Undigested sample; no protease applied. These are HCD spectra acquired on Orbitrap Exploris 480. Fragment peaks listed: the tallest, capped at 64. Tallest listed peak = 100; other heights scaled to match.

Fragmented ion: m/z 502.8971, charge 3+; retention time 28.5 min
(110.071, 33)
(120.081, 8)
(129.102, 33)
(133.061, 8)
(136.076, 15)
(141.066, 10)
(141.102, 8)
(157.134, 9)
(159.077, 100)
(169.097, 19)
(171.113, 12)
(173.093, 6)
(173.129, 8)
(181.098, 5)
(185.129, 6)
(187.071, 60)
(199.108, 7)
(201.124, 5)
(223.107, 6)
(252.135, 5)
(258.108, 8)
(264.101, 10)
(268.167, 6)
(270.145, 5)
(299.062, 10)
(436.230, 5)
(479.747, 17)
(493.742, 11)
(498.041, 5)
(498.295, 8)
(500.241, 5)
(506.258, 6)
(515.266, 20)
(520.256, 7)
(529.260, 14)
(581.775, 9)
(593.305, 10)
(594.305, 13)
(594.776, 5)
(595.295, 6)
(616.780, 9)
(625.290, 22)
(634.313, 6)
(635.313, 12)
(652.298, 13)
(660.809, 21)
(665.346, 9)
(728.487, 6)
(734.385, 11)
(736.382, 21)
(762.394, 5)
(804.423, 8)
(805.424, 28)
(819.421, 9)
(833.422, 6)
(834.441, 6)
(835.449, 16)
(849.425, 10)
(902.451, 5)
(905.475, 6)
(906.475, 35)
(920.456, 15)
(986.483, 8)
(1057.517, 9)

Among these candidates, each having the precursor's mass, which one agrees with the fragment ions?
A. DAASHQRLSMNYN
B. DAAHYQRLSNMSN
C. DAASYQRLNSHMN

Best fit: C
Matches among the b and y ions: 6 for A, 5 for B and 8 for C.

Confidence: 99%
Fragment ions: 159.077 is a(2), 187.071 is b(2), 110.071 is Imm-H, 625.290 is y(10)^2, 660.809 is y(11)^2, 136.076 is Imm-Y, 652.298 is y(11)-NH3^2, 264.101 is y(2), 581.775 is y(9)^2, 616.780 is y(10)-NH3^2, 133.061 is y(1), 258.108 is b(3), 500.241 is y(8)^2